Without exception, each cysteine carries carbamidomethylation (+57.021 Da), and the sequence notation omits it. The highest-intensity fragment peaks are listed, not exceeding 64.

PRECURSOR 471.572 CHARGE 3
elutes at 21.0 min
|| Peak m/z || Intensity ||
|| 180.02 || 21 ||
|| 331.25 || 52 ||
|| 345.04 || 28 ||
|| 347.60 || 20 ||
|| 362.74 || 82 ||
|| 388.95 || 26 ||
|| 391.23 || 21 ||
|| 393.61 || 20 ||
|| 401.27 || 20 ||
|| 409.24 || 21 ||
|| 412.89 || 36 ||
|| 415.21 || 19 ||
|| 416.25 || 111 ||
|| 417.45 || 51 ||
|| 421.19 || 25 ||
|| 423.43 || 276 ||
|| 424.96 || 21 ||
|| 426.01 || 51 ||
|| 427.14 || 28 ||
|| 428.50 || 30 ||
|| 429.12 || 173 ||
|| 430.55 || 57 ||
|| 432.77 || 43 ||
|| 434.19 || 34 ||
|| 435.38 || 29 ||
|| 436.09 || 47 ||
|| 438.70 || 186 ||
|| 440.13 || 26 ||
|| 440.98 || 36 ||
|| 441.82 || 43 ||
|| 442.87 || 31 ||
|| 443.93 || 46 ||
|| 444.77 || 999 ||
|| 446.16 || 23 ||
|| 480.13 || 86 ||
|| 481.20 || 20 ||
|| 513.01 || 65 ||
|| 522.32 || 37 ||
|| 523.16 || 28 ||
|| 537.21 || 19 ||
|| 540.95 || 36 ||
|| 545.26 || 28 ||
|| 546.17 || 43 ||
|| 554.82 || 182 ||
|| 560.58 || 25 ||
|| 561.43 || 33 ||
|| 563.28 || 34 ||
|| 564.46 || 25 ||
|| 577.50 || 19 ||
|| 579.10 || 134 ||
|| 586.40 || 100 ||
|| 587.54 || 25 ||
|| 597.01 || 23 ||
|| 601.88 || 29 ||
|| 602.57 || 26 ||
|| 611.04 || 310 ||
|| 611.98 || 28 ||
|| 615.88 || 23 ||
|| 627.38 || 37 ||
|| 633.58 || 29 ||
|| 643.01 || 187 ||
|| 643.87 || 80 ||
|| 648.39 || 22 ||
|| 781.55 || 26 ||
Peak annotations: 362.74 (y6++) | 423.43 (y3+) | 429.12 (y11+++) | 480.13 (y4+) | 481.20 (y4+ isotope) | 586.40 (y10++) | 611.04 (b11-H2O++) | 627.38 (y5+) | 643.01 (y11++) | 781.55 (y7+)
Call: KLM(ox)KDGPFGTM(ox)R
Confidence in the match: confident
Could also be: none found
Mods: oxidation on M3 and oxidation on M11 | Molecular formula: C60H101N17O18S2 | Theoretical neutral mass: 1411.6952 Da | Cleavages seen: 7 of 11 | From protein: Metalloproteinase inhibitor 3 (TIMP3, P26652) | Location: 51-62 | Measured neutral mass: 1411.694 Da | Stretches of unproven order: M3-D5, T10-R12

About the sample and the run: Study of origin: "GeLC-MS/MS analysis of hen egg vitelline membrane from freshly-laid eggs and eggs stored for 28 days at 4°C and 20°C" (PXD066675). Sampled organism(s): Gallus gallus. Sample conditions: strain: Lohmann Tradition laying hens; material: egg vitelline membrane; time: 28 days storage; treatment: storage at 4 °C. The peptides result from digestion with trypsin. Mass spectrometer used: LTQ Orbitrap Velos. Expect fragment mass errors of up to 0.5 m/z.